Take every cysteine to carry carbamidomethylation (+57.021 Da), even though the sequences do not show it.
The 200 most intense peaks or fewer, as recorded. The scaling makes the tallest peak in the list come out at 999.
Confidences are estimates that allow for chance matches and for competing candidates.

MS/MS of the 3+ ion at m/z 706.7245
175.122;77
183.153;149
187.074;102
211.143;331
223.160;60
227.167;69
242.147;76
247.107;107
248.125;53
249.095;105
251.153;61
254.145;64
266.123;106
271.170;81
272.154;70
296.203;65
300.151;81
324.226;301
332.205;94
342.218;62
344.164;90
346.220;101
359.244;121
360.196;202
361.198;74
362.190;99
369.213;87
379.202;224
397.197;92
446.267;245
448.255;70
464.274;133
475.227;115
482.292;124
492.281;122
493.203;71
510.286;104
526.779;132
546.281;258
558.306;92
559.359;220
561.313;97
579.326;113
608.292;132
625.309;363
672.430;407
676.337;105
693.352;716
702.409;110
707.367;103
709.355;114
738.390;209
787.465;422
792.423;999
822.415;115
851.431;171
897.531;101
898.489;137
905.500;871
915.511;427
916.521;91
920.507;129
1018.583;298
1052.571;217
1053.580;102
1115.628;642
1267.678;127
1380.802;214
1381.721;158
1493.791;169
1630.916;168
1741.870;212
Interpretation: [Formyl]-AFLQHILSQHQDLLSAIR (prob. 0.90)
Calculated monoisotopic mass: 2117.1382 Da
Mass error: +6.4 ppm
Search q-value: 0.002
Neutral mass: 2117.152 Da
Annotated peaks: [(175.12, "y1 +R"), (359.24, "y3 +AI"), (446.27, "y4 +S"), (559.36, "y5 +L"), (672.43, "y6 +L"), (787.47, "y7 +D"), (915.51, "y8 +Q"), (1052.57, "y9 +H"), (526.78, "y9 2+"), (1267.68, "y11 +SQ"), (1380.80, "y12 +L"), (1493.79, "y13 +I"), (1630.92, "y14 +H"), (247.11, "b2 +[Formyl]-AF"), (360.20, "b3 +L"), (625.31, "b5 +QH"), (738.39, "b6 +I"), (271.17, "y2-NH3"), (342.22, "y3-NH3"), (897.53, "y8-H2O"), (898.49, "y8-NH3"), (608.29, "b5-NH3"), (920.51, "b8-H2O"), (1741.87, "b15-H2O"), (332.21, "a3"), (361.20, "b3 M+1"), (916.52, "y8 M+1"), (1053.58, "y9 M+1")]

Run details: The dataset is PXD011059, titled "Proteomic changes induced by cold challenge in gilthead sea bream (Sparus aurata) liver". In terms of species, the sample is from Sparus aurata. Sample details: material: liver (pool of three fish); time: t1 (end of 4-week cooling to 11 °C); medium: experimental feed formulation; setting: recirculating aquaculture system tanks; extract: urea/thiourea/CHAPS protein extract, filter-aided tryptic digest. Cleavage enzyme: trypsin. Instrument: Q-Tof Ultima.